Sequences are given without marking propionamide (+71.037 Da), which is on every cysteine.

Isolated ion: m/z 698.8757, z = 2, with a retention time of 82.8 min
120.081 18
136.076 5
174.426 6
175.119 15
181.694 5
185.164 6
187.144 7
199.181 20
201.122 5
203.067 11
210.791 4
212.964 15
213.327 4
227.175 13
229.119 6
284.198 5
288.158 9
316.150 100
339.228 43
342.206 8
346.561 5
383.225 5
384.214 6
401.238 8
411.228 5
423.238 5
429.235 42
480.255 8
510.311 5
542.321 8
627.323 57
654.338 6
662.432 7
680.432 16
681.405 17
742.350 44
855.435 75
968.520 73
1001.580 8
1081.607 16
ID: SDLLILDFGTFR (99%)
Formula: C65H101N15O19
Precursor mass error: -2.1 ppm
Order not fixed by the main ion series: S1-D2, T10-F11
Peak labels:
b3+: 316.150
y7+: 855.435
y8+: 968.520
y5+: 627.323
y6+: 742.350
b4+: 429.235
int(LL-CO): 199.181
Imm-F: 120.081
y9+: 1081.607
y1+: 175.119
int(LL): 227.175
b2+: 203.067
a3+: 288.158
a4+: 401.238
b5+: 542.321
y4+: 480.255
int(DL): 229.119
int(DL-CO): 201.122
b4-H2O+: 411.228
y3+: 423.238

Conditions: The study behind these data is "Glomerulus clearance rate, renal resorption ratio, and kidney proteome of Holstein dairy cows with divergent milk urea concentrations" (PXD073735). The sample material stems from Bos taurus. Proteolysis was carried out with trypsin. The mass spectrometer was Q Exactive HF.